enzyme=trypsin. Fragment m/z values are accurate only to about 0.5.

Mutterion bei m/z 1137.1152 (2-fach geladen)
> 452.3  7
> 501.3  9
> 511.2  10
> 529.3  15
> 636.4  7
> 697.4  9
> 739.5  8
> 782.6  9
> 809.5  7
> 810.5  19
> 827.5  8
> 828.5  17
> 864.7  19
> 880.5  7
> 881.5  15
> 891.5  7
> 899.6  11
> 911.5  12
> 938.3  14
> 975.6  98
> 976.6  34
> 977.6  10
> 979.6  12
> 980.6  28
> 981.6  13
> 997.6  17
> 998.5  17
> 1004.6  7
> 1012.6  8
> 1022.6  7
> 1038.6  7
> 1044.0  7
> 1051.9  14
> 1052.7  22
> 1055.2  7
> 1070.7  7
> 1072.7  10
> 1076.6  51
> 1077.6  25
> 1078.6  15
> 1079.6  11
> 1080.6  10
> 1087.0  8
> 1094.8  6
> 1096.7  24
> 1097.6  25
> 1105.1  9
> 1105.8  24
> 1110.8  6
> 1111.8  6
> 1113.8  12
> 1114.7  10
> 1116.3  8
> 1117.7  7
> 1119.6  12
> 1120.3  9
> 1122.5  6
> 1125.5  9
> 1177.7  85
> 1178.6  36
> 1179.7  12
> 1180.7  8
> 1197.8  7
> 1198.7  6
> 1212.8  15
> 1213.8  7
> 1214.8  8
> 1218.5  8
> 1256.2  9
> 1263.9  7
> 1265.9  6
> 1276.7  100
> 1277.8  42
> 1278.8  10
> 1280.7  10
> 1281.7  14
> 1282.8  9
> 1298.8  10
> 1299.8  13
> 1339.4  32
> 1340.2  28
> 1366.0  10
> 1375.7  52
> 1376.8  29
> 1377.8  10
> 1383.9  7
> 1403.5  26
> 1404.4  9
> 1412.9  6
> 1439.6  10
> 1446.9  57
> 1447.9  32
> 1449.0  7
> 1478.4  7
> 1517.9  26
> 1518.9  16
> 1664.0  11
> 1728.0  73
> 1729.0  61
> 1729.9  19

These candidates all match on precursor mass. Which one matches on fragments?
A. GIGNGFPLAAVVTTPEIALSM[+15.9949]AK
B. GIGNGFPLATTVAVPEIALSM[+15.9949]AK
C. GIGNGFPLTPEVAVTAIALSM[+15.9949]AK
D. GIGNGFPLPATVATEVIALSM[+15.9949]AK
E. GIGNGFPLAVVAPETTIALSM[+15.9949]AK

A fits best. Matched b and y ion counts: 18 for A, 11 for B, 7 for C, 9 for D and 12 for E.

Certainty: confident
Fragment assignments: y4 at 452.3, b6-NH3 at 529.3, y6 at 636.4, b8-NH3 at 739.5, b9-H2O at 809.5, b9-NH3 at 810.5, b9 at 827.5, y17++ at 864.7, b10-H2O at 880.5, b10-NH3 at 881.5, y18++ at 938.3, y9 at 975.6, y9 iso1 at 976.6, b11-H2O at 979.6, b11-NH3 at 980.6, b11-NH3 iso1 at 981.6, b11 at 997.6, y10 at 1076.6, y10 iso1 at 1077.6, b12 at 1096.7, y11 at 1177.7, y11 iso1 at 1178.6, b13 at 1197.8, b13 iso1 at 1198.7, y12 at 1276.7, y12 iso1 at 1277.8, b14-H2O at 1280.7, b14-NH3 at 1281.7, b14-NH3 iso1 at 1282.8, b14 at 1298.8, y13 at 1375.7, y13 iso1 at 1376.8, y14 at 1446.9, y14 iso1 at 1447.9, y15 at 1517.9, y15 iso1 at 1518.9, y17 at 1728.0, y17 iso1 at 1729.0